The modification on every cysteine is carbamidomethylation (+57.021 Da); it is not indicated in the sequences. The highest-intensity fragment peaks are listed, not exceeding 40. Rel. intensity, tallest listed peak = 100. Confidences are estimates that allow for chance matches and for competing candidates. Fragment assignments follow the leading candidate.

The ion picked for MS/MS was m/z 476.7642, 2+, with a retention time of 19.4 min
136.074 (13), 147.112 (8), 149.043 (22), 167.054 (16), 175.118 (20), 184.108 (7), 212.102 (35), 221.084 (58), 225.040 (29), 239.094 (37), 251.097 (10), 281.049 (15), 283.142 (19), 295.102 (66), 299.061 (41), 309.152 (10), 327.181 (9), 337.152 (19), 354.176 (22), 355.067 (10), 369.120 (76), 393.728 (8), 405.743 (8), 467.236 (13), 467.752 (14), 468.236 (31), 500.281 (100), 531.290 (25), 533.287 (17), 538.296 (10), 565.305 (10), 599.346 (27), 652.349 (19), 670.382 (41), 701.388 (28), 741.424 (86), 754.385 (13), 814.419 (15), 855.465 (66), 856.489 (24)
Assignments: y1 = 175.12; a2 = 184.11; b2 = 212.10; b3 = 283.14; y6-NH3++ = 327.18; b4-NH3 = 337.15; b4 = 354.18; prec-H2O++ = 467.75; y4 = 500.28; y5 = 599.35; y6 = 670.38; y7 = 741.42; y8 = 855.47
Call: PNAAVPVER [high, 99%]
Formula: C41H69N13O13
Monoisotopic mass: 951.5138 Da
Precursor error: +0.1 ppm
From protein: Adenylate kinase 2 (Ak2, Q9U915)
Species: Drosophila melanogaster
Precursor neutral mass: 951.514 Da
Peptide ends: one end was not made by the enzyme
Order taken from the database: P6-E8

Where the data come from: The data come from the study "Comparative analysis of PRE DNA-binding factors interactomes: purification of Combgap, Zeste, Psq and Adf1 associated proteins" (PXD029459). Biological source: Drosophila melanogaster. Sample conditions: strain: S2 cells; material: nuclear extract; extract: immunoprecipitation eluate. The peptides result from digestion with trypsin. Tandem mass spectra were obtained on Orbitrap Fusion Lumos.